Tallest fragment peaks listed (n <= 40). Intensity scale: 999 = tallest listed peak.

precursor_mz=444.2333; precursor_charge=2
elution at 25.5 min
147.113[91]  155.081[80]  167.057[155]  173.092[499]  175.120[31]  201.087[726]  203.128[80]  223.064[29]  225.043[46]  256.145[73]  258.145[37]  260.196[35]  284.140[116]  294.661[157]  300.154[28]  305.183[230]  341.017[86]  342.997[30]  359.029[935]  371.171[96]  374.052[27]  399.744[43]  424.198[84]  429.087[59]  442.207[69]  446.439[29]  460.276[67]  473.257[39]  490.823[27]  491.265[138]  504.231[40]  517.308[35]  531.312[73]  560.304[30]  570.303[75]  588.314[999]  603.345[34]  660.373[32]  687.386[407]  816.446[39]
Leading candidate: AEVPWSAK (99%)
Modified residues: none | Formula: C41H62N10O12 | Monoisotopic mass: 886.4549 Da | Share of listed intensity explained: 63% | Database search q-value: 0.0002 | Measured neutral mass: 886.452 Da
Labelled peaks: 147.11 y1, 173.09 a2, 201.09 b2, 256.15 int PW-CO, 284.14 int PW, 294.66 y5^2, 300.15 b3, 305.18 y3, 371.17 int PWS, 442.21 int PWSA, 491.27 y4, 570.30 y5-H2O, 588.31 y5, 687.39 y6

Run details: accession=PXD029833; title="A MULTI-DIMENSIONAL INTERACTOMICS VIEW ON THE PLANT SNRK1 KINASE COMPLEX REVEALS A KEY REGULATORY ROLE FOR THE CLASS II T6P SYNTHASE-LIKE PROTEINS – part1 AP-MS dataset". Organism of origin: Arabidopsis thaliana. The proteins had been digested by trypsin.